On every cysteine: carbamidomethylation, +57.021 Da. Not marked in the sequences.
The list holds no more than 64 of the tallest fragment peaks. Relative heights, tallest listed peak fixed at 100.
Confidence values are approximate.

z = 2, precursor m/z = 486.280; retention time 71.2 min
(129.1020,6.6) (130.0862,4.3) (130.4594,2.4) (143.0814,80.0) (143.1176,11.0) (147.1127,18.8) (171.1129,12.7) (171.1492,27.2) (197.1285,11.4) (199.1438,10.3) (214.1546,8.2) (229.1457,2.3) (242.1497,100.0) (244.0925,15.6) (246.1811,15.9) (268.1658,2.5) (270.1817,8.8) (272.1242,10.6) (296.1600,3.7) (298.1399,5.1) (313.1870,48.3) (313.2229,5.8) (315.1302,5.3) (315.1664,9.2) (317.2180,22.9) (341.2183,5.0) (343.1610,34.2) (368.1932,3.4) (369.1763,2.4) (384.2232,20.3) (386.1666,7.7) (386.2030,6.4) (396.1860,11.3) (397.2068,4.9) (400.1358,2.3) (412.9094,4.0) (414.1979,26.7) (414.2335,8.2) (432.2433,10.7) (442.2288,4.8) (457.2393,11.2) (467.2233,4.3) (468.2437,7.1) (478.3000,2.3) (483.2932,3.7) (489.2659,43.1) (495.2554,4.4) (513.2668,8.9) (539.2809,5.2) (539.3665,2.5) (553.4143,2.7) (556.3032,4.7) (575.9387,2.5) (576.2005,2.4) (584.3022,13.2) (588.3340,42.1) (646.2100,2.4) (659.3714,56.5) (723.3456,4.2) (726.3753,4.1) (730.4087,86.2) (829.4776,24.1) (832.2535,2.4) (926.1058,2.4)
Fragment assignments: 147.11 is y1 +K; 246.18 is y2 +V; 317.22 is y3 +A; 432.24 is y4 +D; 489.27 is y5 +G; 588.33 is y6 +V; 659.37 is y7 +A; 730.41 is y8 +A; 829.48 is y9 +V; 143.08 is b1 +[Carbamyl]-V; 242.15 is b2 +V; 313.19 is b3 +A; 384.22 is b4 +A; 483.29 is b5 +V; 726.38 is b8 +GDA; 129.10 is y1-H2O; 130.09 is y1-NH3; 414.23 is y4-H2O; 214.15 is a2; 143.12 is int. VA-CO; 171.11 is int. VA; 244.09 is int. GDA; 272.12 is int. VGD; 341.22 is int. VAAV; 343.16 is int. AVGD
Call: [Carbamyl]-VVAAVGDAVK
Reliability: almost certain
Modified residues: carbamylation on the N-terminus
Molecular formula: C42H74N12O14
Share of listed intensity explained: 73%
Bond coverage: 9 of 9
Protein: Hemoglobin subunit zeta (HBZ, P02008)

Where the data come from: Sample organism: Homo sapiens. The sample: clinical group: histologically normal; time: fetal; material: placenta; extract: basic reversed-phase peptide fractionation; method: basic reversed-phase fractionation, LTQ Orbitrap Elite; fraction: 04. Digested with trypsin. Precursors were fragmented using HCD.